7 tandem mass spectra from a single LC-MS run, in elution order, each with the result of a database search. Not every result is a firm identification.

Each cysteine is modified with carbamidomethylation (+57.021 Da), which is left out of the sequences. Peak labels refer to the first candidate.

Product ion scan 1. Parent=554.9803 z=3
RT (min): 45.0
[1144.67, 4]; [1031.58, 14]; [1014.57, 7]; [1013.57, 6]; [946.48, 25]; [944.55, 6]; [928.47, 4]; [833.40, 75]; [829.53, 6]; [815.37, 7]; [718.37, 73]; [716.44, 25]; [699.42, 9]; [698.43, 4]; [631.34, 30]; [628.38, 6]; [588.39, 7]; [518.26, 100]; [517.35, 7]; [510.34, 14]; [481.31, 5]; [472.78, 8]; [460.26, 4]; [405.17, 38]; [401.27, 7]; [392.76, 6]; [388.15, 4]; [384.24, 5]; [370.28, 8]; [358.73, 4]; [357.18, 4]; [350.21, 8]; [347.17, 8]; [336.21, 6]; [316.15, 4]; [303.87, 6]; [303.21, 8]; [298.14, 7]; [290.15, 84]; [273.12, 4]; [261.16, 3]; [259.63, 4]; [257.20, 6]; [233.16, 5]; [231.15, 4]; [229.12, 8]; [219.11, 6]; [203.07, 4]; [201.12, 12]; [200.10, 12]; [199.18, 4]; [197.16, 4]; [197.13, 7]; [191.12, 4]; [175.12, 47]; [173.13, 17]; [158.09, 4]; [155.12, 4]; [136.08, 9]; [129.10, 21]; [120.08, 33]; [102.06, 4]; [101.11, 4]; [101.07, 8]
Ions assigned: {"Q immonium": 101.07, "a1": 101.11, "F immonium": 120.08, "b2++": 129.10, "y1-NH3": 158.09, "internal-SI-CO": 173.13, "y1": 175.12, "internal-FA-CO": 191.12, "internal-AQ": 200.10, "internal-SI": 201.12, "internal-DS": 203.07, "internal-FA": 219.11, "internal-LD": 229.12, "internal-IF-CO": 233.16, "b2": 257.20, "y4++": 259.63, "internal-IF": 261.16, "y2-NH3": 273.12, "y2": 290.15, "internal-LDS-H2O": 298.14, "internal-LDS": 316.15, "internal-FAQ": 347.17, "b6-NH3++": 350.21, "internal-QLD": 357.18, "b6++": 358.73, "b3": 370.28, "y3-NH3": 388.15, "y3": 405.17, "internal-IFAQ": 460.26, "b8++": 472.78, "b4": 517.35, "y4": 518.26, "b5": 588.39, "y5": 631.34, "b6-H2O": 698.43, "b6-NH3": 699.42, "b6": 716.44, "y6": 718.37, "b7": 829.53, "y7": 833.40, "y8-H2O": 928.47, "b8": 944.55, "y8": 946.48, "b9-H2O": 1013.57, "b9-NH3": 1014.57, "b9": 1031.58, "b10": 1144.67}
Possible peptides:
* KKIFAQLDSIIDDR as its M+1 isotope, probability 99%

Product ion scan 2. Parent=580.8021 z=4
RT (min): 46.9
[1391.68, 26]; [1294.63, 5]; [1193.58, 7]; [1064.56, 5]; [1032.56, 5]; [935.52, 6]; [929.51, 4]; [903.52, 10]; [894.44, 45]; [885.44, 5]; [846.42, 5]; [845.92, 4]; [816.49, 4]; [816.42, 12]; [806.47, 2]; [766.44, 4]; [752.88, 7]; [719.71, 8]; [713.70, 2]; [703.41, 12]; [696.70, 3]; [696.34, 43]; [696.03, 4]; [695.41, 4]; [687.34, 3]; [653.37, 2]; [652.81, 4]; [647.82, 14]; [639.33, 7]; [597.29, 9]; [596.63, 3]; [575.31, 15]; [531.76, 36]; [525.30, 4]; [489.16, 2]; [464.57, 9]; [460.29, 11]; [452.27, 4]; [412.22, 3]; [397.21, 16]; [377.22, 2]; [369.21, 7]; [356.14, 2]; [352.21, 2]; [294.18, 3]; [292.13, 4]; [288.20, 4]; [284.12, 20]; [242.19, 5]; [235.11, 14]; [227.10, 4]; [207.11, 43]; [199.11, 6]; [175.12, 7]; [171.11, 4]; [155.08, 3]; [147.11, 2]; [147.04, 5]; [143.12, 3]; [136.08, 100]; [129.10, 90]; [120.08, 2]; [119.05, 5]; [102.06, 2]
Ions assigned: -
Possible peptides: not identified

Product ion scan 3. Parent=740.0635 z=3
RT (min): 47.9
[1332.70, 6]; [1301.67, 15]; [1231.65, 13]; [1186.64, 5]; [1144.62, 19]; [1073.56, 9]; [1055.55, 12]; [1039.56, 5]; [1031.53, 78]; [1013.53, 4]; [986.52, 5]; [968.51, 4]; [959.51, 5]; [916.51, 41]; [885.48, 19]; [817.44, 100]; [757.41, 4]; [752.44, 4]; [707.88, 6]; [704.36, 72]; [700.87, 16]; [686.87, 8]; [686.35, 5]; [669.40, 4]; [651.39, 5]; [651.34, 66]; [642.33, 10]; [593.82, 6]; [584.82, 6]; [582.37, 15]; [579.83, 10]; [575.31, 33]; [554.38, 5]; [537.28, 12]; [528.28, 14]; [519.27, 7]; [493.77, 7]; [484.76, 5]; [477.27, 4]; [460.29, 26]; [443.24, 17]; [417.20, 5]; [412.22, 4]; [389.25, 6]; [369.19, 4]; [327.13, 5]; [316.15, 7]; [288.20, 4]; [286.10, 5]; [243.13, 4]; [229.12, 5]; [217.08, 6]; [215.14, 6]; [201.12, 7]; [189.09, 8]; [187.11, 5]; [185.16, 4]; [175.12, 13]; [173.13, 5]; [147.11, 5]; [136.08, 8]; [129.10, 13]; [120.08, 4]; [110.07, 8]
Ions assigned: {"internal-IS-CO": 173.13, "y1": 175.12, "internal-ST": 189.09, "internal-IS": 201.12, "internal-TL": 215.14, "internal-TD": 217.08, "internal-LD": 229.12, "internal-LE": 243.13, "y2": 288.20, "internal-SLD": 316.15, "y3": 389.25, "internal-ISTD": 417.20, "b8++": 443.24, "y4": 460.29, "b9-H2O++": 484.76, "b9++": 493.77, "b10-H2O++": 528.28, "b10++": 537.28, "a5": 554.38, "y5": 575.31, "b5": 582.37, "b11-H2O++": 584.82, "b11++": 593.82, "b12-H2O++": 642.33, "b12++": 651.34, "b6-H2O": 651.39, "b6": 669.40, "y6-H2O": 686.35, "b13++": 700.87, "y6": 704.36, "b7-H2O": 752.44, "b14++": 757.41, "y7": 817.44, "b8": 885.48, "y8": 916.51, "b9-H2O": 968.51, "b9": 986.52, "y9-H2O": 1013.53, "y9": 1031.53, "b10-H2O": 1055.55, "b10": 1073.56, "y10": 1144.62, "b11": 1186.64, "y11": 1231.65, "b12": 1301.67, "y12": 1332.70}
Possible peptides:
* KRSPISTDTSLDVLEDATLR as its M+1 isotope, probability 99%

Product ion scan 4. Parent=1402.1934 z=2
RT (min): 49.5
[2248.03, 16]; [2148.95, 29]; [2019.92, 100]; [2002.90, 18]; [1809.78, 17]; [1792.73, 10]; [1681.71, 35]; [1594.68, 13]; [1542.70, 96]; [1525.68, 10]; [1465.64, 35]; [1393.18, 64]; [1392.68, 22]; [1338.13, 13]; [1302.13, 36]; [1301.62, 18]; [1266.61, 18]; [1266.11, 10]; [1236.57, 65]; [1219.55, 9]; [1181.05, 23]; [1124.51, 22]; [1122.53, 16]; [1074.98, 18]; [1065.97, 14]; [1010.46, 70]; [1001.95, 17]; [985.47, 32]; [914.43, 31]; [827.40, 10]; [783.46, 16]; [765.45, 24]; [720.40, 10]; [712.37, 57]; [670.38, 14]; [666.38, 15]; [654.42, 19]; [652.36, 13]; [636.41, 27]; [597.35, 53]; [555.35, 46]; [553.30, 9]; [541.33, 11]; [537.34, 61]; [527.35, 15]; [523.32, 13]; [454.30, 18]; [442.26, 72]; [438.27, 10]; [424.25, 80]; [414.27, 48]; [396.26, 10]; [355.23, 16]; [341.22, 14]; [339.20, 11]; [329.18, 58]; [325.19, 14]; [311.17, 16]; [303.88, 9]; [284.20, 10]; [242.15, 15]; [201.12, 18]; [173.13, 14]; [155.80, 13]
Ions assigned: {"a2": 173.13, "b2": 201.12, "internal-IQ": 242.15, "internal-GII": 284.20, "b4-H2O": 311.17, "b4": 329.18, "internal-PIQ": 339.20, "internal-VAGI": 341.22, "internal-AGII": 355.23, "a5": 414.27, "b5-H2O": 424.25, "b5": 442.26, "a6": 527.35, "b6-H2O": 537.34, "b6": 555.35, "y4": 597.35, "b7-H2O": 636.41, "b7": 654.42, "y5": 712.37, "b8-H2O": 765.45, "b8": 783.46, "y6": 827.40, "y7": 914.43, "y8": 985.47, "y18-NH3++": 1001.95, "y18++": 1010.46, "y19-H2O++": 1065.97, "y19++": 1074.98, "y9": 1122.53, "y20++": 1124.51, "y21++": 1181.05, "y10-NH3": 1219.55, "y10": 1236.57, "y23++": 1266.11, "y23++ isotope": 1266.61, "y24++": 1301.62, "y24++ isotope": 1302.13, "p-H2O++": 1392.68, "p-NH3++": 1393.18, "y13": 1465.64, "y14": 1594.68, "y15": 1681.71, "y16-NH3": 1792.73, "y16": 1809.78, "y18-NH3": 2002.90, "y18": 2019.92, "y19": 2148.95, "y20": 2248.03}
Possible peptides:
* TVAGIIVEPIQSEGGDNHASDDFFRK as its M+1 isotope, probability 99%

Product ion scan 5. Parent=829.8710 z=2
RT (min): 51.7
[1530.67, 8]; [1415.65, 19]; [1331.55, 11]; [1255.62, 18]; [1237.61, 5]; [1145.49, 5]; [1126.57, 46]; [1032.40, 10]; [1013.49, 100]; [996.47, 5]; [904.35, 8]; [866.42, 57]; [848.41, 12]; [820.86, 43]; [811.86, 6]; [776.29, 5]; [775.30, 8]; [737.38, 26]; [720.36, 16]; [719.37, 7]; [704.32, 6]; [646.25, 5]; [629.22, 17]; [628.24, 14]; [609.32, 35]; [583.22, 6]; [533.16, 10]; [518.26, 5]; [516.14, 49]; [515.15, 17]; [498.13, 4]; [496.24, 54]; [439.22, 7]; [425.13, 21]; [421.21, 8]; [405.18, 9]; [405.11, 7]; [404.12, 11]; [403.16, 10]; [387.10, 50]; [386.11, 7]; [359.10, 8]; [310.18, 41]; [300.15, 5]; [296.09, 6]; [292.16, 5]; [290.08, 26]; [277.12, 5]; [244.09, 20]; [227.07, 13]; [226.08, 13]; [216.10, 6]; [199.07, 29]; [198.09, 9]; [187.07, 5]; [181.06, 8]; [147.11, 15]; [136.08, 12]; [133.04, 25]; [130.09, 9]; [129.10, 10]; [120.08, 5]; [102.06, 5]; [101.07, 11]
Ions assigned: {"a1": 101.07, "E immonium": 102.06, "F immonium": 120.08, "y1-H2O": 129.10, "y1-NH3": 130.09, "C(cam) immonium": 133.04, "Y immonium": 136.08, "y1": 147.11, "internal-GE": 187.07, "a2": 216.10, "b2-H2O": 226.08, "b2-NH3": 227.07, "b2": 244.09, "internal-FE": 277.12, "internal-CE": 290.08, "y2-H2O": 292.16, "internal-LGE": 300.15, "y2": 310.18, "b3-H2O": 386.11, "b3-NH3": 387.10, "internal-CEL": 403.16, "b3": 404.12, "internal-N[Deamidated]CE": 405.11, "internal-FEQ": 405.18, "y3-H2O": 421.21, "y3": 439.22, "y4": 496.24, "b4-H2O": 515.15, "b4-NH3": 516.14, "internal-LFEQ": 518.26, "b4": 533.16, "y5": 609.32, "b5-H2O": 628.24, "b5-NH3": 629.22, "b5": 646.25, "y6-H2O": 719.37, "y6-NH3": 720.36, "y6": 737.38, "b6-H2O": 775.30, "b6-NH3": 776.29, "p-H2O++": 820.86, "y7-H2O": 848.41, "y7": 866.42, "b7-H2O": 904.35, "y8-NH3": 996.47, "y8": 1013.49, "b8-H2O": 1032.40, "y9": 1126.57, "b9-H2O": 1145.49, "y10-H2O": 1237.61, "y10": 1255.62, "b11-H2O": 1331.55, "y11": 1415.65, "y12": 1530.67}
Possible peptides:
* QN[Deamidated]CELFEQLGEYK, probability 99%

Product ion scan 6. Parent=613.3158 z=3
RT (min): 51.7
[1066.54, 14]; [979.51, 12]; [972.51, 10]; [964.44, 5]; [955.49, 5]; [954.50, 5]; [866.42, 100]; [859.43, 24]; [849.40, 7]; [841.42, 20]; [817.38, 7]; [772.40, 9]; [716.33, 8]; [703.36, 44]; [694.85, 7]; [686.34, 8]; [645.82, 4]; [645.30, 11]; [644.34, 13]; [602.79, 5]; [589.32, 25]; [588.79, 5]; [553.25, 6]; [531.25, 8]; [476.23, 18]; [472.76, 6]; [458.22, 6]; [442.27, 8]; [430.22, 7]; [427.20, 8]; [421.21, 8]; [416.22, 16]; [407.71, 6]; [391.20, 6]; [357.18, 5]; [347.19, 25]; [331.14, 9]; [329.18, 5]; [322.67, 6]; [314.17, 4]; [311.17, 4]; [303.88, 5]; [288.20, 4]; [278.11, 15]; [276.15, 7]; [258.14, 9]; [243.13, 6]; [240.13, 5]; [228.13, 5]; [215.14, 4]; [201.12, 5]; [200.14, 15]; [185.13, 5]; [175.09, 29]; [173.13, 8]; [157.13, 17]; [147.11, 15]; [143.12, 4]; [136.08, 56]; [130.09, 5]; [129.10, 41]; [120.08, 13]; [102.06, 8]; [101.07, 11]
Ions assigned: {"Q immonium": 101.07, "E immonium": 102.06, "y1-H2O": 129.10, "y1-NH3": 130.09, "Y immonium": 136.08, "y1": 147.11, "internal-SI-CO": 173.13, "b2": 200.14, "internal-SI": 201.12, "internal-EL-CO": 215.14, "internal-NL": 228.13, "internal-EL": 243.13, "y2-H2O": 258.14, "y2": 276.15, "internal-YN": 278.11, "b3-H2O": 311.17, "internal-LEA": 314.17, "b5++": 322.67, "b3": 329.18, "internal-W[Oxidation]Q": 331.14, "y3": 347.19, "internal-NLE": 357.18, "internal-IYN": 391.20, "b7-H2O++": 421.21, "b7++": 430.22, "b4": 442.27, "y4-H2O": 458.22, "y4": 476.23, "internal-LW[Oxidation]QS": 531.25, "y10-H2O++": 588.79, "y5": 589.32, "b5": 644.34, "y6-NH3": 686.34, "y6": 703.36, "b6": 772.40, "b7-H2O": 841.42, "y7-NH3": 849.40, "b7": 859.43, "y7": 866.42, "b8-H2O": 954.50, "b8-NH3": 955.49, "b8": 972.51, "y8": 979.51, "y9": 1066.54}
Possible peptides:
* AKELW[Oxidation]QSIYNLEAEK, probability 90%

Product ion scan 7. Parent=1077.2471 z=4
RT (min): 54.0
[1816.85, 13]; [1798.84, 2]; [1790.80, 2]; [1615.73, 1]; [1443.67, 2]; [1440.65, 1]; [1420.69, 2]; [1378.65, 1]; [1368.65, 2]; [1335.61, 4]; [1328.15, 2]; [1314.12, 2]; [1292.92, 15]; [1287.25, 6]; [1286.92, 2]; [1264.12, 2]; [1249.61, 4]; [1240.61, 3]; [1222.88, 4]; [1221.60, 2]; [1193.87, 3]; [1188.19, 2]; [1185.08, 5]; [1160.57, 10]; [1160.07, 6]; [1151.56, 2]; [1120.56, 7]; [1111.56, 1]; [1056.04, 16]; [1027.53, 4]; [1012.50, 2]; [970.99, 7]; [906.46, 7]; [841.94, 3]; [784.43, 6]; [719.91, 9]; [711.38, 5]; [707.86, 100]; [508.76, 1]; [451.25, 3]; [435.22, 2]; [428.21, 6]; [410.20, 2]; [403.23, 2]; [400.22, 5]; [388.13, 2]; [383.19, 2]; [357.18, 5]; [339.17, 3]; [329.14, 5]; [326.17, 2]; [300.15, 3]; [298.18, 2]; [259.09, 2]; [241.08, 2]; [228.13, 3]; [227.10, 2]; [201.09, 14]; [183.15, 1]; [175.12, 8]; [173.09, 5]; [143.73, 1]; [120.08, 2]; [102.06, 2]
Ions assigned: {"E immonium": 102.06, "F immonium": 120.08, "a2": 173.09, "y1": 175.12, "b2": 201.09, "internal-EP": 227.10, "internal-VGA": 228.13, "internal-EE-H2O": 241.08, "internal-EE": 259.09, "internal-PLS": 298.18, "b3": 300.15, "internal-PLD": 326.17, "b4-H2O": 339.17, "b4": 357.18, "internal-EEE": 388.13, "a5": 400.22, "y3": 403.23, "b5-H2O": 410.20, "b5": 428.21, "y6": 711.38, "y12++": 719.91, "y13++": 784.43, "y14++": 841.94, "y15++": 906.46, "y16++": 970.99, "y17++": 1027.53, "y18++": 1056.04, "y19-H2O++": 1111.56, "y19++": 1120.56, "y20++": 1185.08, "y30+++": 1193.87, "y31+++": 1222.88, "y21-H2O++": 1240.61, "y21++": 1249.61, "y33+++": 1292.92, "y22++": 1314.12, "y35+++": 1335.61, "y23++": 1378.65, "y27++": 1615.73}
Possible peptides:
* AEVGAPLSPDHSEEEEEEEEGLEEDEPRFTIIPNPLDR as its M+2 isotope, probability 99%

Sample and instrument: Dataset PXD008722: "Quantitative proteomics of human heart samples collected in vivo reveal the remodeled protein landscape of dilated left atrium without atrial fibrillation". The biological material was derived from Homo sapiens. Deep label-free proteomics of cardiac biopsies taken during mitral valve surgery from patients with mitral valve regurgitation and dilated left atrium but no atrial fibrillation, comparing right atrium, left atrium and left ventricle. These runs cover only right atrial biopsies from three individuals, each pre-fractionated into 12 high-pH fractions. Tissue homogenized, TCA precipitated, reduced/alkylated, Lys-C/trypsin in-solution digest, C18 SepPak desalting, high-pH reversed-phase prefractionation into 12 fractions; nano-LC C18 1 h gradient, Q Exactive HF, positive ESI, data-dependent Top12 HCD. The proteins underwent trypsin digestion. Fragment ions were generated by HCD.